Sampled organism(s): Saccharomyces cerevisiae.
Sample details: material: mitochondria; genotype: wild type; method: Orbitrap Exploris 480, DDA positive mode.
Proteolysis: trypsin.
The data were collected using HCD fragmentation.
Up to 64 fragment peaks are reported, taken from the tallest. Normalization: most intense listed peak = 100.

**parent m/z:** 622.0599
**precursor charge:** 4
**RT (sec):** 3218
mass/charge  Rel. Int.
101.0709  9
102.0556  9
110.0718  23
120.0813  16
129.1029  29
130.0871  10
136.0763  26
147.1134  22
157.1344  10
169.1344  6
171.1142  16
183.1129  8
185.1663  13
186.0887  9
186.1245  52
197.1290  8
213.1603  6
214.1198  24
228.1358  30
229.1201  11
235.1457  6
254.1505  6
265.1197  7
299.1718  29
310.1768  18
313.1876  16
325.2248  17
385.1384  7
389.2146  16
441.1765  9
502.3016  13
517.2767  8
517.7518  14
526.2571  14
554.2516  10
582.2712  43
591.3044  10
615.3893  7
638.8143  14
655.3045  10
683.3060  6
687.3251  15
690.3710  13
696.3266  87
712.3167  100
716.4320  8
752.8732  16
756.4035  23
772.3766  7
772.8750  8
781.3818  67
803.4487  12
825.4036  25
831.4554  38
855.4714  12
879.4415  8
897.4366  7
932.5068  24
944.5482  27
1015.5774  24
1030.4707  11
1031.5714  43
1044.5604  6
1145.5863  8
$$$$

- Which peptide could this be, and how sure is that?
  TSDHIETLHEIDLGVIGESEYK - firm, 99%

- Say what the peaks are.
  Imm-E: 102.0556
Imm-H: 110.0718
y(1)-H2O: 129.1029
y(1)-NH3: 130.0871
Imm-Y: 136.0763
y(1): 147.1134
internal LG: 171.1142
internal VI-CO: 185.1663
internal VI: 213.1603
internal ID: 229.1201
y(2): 310.1768
b(4): 441.1765
b(9)^2: 517.7518
y(4): 526.2571
b(5): 554.2516
b(10)^2: 582.2712
b(11)^2: 638.8143
y(5): 655.3045
b(6): 683.3060
b(12)-H2O^2: 687.3251
b(12)^2: 696.3266
y(6): 712.3167
b(13)^2: 752.8732
b(14)-H2O^2: 772.3766
b(14)-H2O^2 iso1: 772.8750
b(14)^2: 781.3818
y(7): 825.4036
b(8)-H2O: 879.4415
b(8): 897.4366

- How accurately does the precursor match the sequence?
  Against the calculated m/z of 622.0578, the error is +3.4 ppm.

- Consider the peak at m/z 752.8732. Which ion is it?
  You are looking at b(13)^2 at m/z 752.8732, which corresponds to the first 13 residues (TSDHIETLHEIDL), charge 2+.

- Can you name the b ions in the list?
  b4, b5, b6, b8, b9, b10, b11, b12, b13 and b14.

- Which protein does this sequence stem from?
  Ferrochelatase, mitochondrial (HEM15, P16622), residues 309 to 330.